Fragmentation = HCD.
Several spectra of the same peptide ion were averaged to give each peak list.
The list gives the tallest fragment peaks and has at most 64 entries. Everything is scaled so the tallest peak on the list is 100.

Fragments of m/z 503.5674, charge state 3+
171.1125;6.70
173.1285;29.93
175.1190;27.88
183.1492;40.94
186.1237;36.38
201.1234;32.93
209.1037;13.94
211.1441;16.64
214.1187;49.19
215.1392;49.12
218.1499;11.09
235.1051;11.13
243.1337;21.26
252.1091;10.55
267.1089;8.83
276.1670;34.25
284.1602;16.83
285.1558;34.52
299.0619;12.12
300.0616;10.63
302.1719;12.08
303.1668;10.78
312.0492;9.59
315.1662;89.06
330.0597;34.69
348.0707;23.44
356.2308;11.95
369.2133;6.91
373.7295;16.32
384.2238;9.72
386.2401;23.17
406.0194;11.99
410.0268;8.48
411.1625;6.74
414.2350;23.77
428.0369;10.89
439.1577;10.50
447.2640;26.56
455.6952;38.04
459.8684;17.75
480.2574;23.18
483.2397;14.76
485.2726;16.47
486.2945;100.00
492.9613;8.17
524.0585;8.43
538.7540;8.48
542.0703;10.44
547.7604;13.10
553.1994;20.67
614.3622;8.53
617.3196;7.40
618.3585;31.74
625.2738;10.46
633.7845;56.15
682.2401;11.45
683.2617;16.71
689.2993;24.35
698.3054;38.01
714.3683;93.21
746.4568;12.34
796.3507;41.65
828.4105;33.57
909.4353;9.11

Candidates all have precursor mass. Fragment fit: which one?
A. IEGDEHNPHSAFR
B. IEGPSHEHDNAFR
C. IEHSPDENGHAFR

IEGDEHNPHSAFR, listed as A.

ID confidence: 99%
Marked peaks: y6 at 714.3683 | y11^2+ at 633.7845 | a2 at 215.1392 | y12^2+ at 698.3054 | y7 at 828.4105 | y1 at 175.1190 | y12-H2O^2+ at 689.2993 | y4 at 480.2574 | b2 at 243.1337 | y8^2+ at 483.2397 | y9^2+ at 547.7604 | GDEH internal at 439.1577 | y11-NH3^2+ at 625.2738 | y9-H2O^2+ at 538.7540 | y5 at 617.3196